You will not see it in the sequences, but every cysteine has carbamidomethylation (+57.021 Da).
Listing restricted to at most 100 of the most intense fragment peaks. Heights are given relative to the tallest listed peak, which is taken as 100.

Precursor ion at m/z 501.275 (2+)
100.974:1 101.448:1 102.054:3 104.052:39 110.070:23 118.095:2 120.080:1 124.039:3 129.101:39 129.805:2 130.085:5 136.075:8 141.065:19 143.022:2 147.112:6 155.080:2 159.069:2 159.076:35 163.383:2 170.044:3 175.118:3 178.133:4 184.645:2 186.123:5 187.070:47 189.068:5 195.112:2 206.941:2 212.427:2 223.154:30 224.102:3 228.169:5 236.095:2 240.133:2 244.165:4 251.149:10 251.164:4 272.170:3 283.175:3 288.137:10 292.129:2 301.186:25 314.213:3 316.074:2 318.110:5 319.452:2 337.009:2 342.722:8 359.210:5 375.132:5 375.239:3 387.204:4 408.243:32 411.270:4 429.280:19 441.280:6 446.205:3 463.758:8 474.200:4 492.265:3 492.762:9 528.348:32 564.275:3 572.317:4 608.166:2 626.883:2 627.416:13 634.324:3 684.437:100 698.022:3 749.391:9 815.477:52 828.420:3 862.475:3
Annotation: y1 +K at 147.112 | y2 +P at 244.165 | y3 +G at 301.186 | y4 +K at 429.280 | y5 +V at 528.348 | y6 +V at 627.416 | y6^2 at 314.213 | y7 +G at 684.437 | y7^2 at 342.722 | y8 +M at 815.477 | y8^2 at 408.243 | b2 +GE at 187.070 | b3 +M at 318.110 | b4 +G at 375.132 | b5 +V at 474.200 | y1-18 at 129.101 | y1-17 at 130.085 | y3-18 at 283.175 | y4-18 at 411.270 | y9-18^2 at 463.758 | a2 at 159.076 | a5 at 446.205 | precursor-18^2 at 492.265 | precursor-17^2 at 492.762 | internal GP at 155.080 | internal KG at 186.123 | internal MG at 189.068 | internal VK at 228.169 | internal MGV at 288.137 | internal MGVV at 387.204 | imm(E) at 102.054 | imm(M) at 104.052
Sequences that fit:
1. GEMGVVKGPK - high
Formula: C43H76N12O13S
Backbone bonds with an ion: 8 of 9
Protein match: GldM (gldM, A5FIT0)
Protein positions: 416-425
Protein's organism: Flavobacterium johnsoniae
Measured neutral mass: 1000.535 Da
Order not fixed by the main ion series: G1-E2

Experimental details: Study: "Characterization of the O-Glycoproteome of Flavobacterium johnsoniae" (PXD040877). Organism: Flavobacterium johnsoniae UW101. Sample details: strain: UW101; extract: SDS-PAGE gel bands, trypsin digest. Digestion enzyme: trypsin. Data were collected on Orbitrap Fusion Lumos.